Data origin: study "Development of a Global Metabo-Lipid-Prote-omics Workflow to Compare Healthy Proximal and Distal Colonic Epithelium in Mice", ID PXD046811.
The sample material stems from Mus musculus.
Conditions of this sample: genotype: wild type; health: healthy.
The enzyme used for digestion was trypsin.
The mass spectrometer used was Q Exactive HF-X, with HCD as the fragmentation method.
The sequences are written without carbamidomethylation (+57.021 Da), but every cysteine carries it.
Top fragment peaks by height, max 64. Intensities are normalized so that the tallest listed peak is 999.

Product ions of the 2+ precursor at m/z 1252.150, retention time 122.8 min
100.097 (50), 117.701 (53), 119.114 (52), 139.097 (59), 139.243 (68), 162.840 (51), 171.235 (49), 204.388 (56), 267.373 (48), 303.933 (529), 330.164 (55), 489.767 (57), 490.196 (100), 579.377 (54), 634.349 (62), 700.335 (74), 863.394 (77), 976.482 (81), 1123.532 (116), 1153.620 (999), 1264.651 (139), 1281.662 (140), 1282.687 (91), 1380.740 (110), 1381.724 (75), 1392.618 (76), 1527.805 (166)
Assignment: TDLCPIYIFVQPPSLDVLEQR
Conf.: fairly high
Matched intensity: 59%
Order not shown by the fragments: T1-L3, P5-I6, P12-R21
Fragment ions:
100.097 50 unknown
117.701 53 unknown
119.114 52 unknown
139.097 59 unknown
139.243 68 unknown
162.840 51 unknown
171.235 49 unknown
204.388 56 unknown
267.373 48 unknown
303.933 529 unknown
330.164 55 b3
489.767 57 unknown
490.196 100 b4
579.377 54 unknown
634.349 62 unknown
700.335 74 b6
863.394 77 b7
976.482 81 b8
1123.532 116 b9
1153.620 999 y10
1264.651 139 y11-NH3
1281.662 140 y11
1282.687 91 unknown
1380.740 110 y12
1381.724 75 unknown
1392.618 76 unknown
1527.805 166 y13